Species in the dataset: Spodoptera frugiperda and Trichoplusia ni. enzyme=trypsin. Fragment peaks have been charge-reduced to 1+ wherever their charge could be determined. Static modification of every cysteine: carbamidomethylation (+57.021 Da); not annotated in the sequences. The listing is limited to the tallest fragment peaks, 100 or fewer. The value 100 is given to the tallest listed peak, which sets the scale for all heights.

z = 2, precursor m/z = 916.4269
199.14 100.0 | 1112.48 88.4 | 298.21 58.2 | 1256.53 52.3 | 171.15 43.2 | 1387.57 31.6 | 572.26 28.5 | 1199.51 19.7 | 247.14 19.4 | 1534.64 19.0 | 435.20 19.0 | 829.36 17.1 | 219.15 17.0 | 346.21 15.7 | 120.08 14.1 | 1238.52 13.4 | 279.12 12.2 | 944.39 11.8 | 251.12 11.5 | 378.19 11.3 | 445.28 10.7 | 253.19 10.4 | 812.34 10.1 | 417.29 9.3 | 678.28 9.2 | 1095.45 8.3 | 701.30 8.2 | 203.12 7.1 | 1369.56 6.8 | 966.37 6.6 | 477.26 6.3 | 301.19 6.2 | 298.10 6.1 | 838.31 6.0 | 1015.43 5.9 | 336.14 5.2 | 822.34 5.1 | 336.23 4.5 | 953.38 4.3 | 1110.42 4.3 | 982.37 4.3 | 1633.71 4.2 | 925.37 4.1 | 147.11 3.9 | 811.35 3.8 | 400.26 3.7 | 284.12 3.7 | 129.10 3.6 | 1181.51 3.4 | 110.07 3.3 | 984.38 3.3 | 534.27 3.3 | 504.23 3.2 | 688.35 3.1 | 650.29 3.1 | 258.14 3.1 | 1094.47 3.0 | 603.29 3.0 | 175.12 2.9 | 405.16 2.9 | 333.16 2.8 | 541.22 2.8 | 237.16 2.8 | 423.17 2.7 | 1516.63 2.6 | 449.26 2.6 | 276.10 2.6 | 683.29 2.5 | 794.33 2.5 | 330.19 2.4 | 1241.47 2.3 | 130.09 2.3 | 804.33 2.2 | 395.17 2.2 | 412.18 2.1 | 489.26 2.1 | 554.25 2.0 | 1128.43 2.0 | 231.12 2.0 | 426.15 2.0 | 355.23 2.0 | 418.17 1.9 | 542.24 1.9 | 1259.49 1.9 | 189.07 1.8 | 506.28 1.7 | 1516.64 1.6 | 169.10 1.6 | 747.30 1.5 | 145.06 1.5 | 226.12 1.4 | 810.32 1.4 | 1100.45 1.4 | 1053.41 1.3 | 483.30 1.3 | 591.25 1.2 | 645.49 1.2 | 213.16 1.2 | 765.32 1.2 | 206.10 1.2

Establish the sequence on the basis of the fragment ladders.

With a charge of 2+, the precursor at m/z 916.4269 amounts to 1830.839 Da as a neutral molecule.

The y series is read from the C-terminus and starts from water plus a proton (19.018):
y1 147.11: +128.09 = K
y3 435.20: +288.09 = maybe C(+57.02) + Q; order not shown
y4 572.26: +137.06 = H
y5 701.30: +129.04 = E
y6 829.36: +128.06 = Q
y7 944.39: +115.03 = D
y8 1015.43: +71.04 = A
y9 1112.48: +97.05 = P
y10 1199.51: +87.03 = S
y11 1256.53: +57.02 = G
y12 1387.57: +131.04 = M
y13 1534.64: +147.07 = F
y14 1633.71: +99.07 = V
The whole peptide (MH+) lies 198.14 above the last y ion, matching a mass that would fit V + V

The b ladder begins at 1.007 (a proton) and is read from the N-terminus:
b2 199.14: +198.13 = a mass that would fit V + V
b3 298.21: +99.07 = V
b4 445.28: +147.07 = F

From these steps alone: <198.13>VFMGSPADQEH<288.09>K.

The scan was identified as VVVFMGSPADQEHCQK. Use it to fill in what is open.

VV accounts for the 198.13 gap (calc. 198.137).
C(+57.02)Q accounts for the 288.09 gap (calc. 288.089).
Total: 1830.839 Da calculated, 1830.839 Da from the precursor.

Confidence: 0.99
Labelled peaks: 199.14: b2 | 1112.48: y9 | 298.21: b3 | 1256.53: y11 | 171.15: a2 | 1387.57: y12 | 572.26: y4 | 1199.51: y10 | 247.14: internal VF | 1534.64: y13 | 435.20: y3 | 829.36: y6 | 219.15: internal VF-CO | 346.21: internal VVF | 120.08: immonium F | 1238.52: y11-H2O | 279.12: internal FM | 944.39: y7 | 251.12: internal FM-CO | 378.19: internal VFM | 445.28: b4 | 812.34: y6-NH3 | 417.29: a4 | 678.28: internal PADQEH | 1095.45: y9-NH3 | 701.30: y5 | 1369.56: y12-H2O | 298.10: internal HC | 1015.43: y8 | 336.14: internal FMG | 1633.71: y14 | 147.11: y1 | 811.35: y6-H2O | 284.12: internal PAD | 129.10: y1-H2O | 1181.51: y10-H2O | 110.07: immonium H | 258.14: y2-NH3 | 1094.47: y9-H2O | 541.22: internal PADQE | 423.17: internal FMGS | 1516.63: y13-H2O | 276.10: internal MGS | 683.29: y5-H2O | 130.09: y1-NH3 | 412.18: internal PADQ | 554.25: y4-H2O | 426.15: internal HCQ | 418.17: y3-NH3 | 189.07: internal MG | 169.10: internal PA | 145.06: internal GS | 591.25: y10-H2O^2+